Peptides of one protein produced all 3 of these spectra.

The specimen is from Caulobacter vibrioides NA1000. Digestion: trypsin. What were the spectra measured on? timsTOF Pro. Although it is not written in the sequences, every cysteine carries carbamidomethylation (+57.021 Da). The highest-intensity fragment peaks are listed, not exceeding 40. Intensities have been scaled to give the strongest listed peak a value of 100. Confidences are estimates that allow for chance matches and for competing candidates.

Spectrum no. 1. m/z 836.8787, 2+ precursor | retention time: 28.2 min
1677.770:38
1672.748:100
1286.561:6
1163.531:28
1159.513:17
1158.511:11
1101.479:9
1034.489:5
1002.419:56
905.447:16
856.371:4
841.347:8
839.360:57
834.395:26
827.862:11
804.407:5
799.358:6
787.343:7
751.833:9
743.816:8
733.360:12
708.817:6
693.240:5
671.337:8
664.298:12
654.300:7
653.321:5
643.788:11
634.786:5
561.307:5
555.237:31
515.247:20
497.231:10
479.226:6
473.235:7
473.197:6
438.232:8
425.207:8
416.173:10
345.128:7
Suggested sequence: VASEQGVYPADMDYK (99%)
Fragment annotation:
1677.770:38 (?)
1672.748:100 (p)
1286.561:6 (y(11))
1163.531:28 (?)
1159.513:17 (?)
1158.511:11 (y(10))
1101.479:9 (y(9))
1034.489:5 (?)
1002.419:56 (y(8))
905.447:16 (?)
856.371:4 (?)
841.347:8 (?)
839.360:57 (y(7))
834.395:26 (b(8))
827.862:11 (p-H2O++)
804.407:5 (?)
799.358:6 (?)
787.343:7 (y(14)++)
751.833:9 (y(13)++)
743.816:8 (?)
733.360:12 (?)
708.817:6 (?)
693.240:5 (?)
671.337:8 (b(7))
664.298:12 (?)
654.300:7 (b(7)-NH3)
653.321:5 (b(7)-H2O)
643.788:11 (y(11)++)
634.786:5 (y(11)-H2O++)
561.307:5 (?)
555.237:31 (b(6)-NH3)
515.247:20 (b(5))
497.231:10 (b(5)-H2O)
479.226:6 (?)
473.235:7 (?)
473.197:6 (?)
438.232:8 (?)
425.207:8 (y(3))
416.173:10 (internal-ASEQ)
345.128:7 (?)

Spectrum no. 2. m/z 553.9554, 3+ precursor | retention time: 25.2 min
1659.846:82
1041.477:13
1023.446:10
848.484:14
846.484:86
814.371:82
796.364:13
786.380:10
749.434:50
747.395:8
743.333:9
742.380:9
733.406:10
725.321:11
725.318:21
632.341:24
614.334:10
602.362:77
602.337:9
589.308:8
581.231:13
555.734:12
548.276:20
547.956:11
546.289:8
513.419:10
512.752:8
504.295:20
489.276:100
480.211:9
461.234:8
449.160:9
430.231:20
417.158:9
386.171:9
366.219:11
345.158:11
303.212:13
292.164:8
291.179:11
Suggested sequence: KYNYSSAPFLADKR (99%)
Fragment annotation:
1659.846:82 (p)
1041.477:13 (b(9)-NH3)
1023.446:10 (?)
848.484:14 (?)
846.484:86 (y(7))
814.371:82 (b(7))
796.364:13 (b(7)-H2O)
786.380:10 (a(7))
749.434:50 (y(6))
747.395:8 (?)
743.333:9 (b(6))
742.380:9 (?)
733.406:10 (?)
725.321:11 (b(6)-H2O)
725.318:21 (?)
632.341:24 (?)
614.334:10 (?)
602.362:77 (y(5))
602.337:9 (?)
589.308:8 (?)
581.231:13 (?)
555.734:12 (?)
548.276:20 (p-NH3+++)
547.956:11 (p-H2O+++)
546.289:8 (y(10)++)
513.419:10 (?)
512.752:8 (?)
504.295:20 (?)
489.276:100 (y(4))
480.211:9 (?)
461.234:8 (?)
449.160:9 (?)
430.231:20 (?)
417.158:9 (?)
386.171:9 (?)
366.219:11 (y(6)-H2O++)
345.158:11 (?)
303.212:13 (y(2))
292.164:8 (b(2))
291.179:11 (?)

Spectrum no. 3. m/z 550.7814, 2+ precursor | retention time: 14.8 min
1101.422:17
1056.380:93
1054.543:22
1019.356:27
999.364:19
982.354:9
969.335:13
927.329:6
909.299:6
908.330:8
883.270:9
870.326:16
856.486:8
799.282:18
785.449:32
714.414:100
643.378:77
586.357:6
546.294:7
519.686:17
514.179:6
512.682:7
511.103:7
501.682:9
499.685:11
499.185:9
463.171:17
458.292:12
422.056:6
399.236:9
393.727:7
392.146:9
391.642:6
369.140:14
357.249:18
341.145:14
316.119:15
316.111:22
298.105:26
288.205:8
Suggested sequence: EDAAAGQTPIK (99%)
Fragment annotation:
1101.422:17 (?)
1056.380:93 (?)
1054.543:22 (?)
1019.356:27 (?)
999.364:19 (?)
982.354:9 (?)
969.335:13 (?)
927.329:6 (?)
909.299:6 (?)
908.330:8 (?)
883.270:9 (?)
870.326:16 (?)
856.486:8 (y(9))
799.282:18 (?)
785.449:32 (y(8))
714.414:100 (y(7))
643.378:77 (y(6))
586.357:6 (y(5))
546.294:7 (?)
519.686:17 (?)
514.179:6 (?)
512.682:7 (?)
511.103:7 (?)
501.682:9 (?)
499.685:11 (?)
499.185:9 (?)
463.171:17 (?)
458.292:12 (y(4))
422.056:6 (?)
399.236:9 (?)
393.727:7 (?)
392.146:9 (?)
391.642:6 (?)
369.140:14 (b(4)-H2O)
357.249:18 (y(3))
341.145:14 (?)
316.119:15 (?)
316.111:22 (b(3))
298.105:26 (b(3)-H2O)
288.205:8 (?)

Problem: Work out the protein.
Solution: ABC transporter substrate-binding protein (CCNA_02716, A0A0H3CCW7).

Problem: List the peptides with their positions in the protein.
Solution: EDAAAGQTPIK (27-37), KYNYSSAPFLADKR (168-181), VASEQGVYPADMDYK (308-322).

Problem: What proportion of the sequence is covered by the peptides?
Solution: The peptides cover 40 of the 334 residues, i.e. 12%.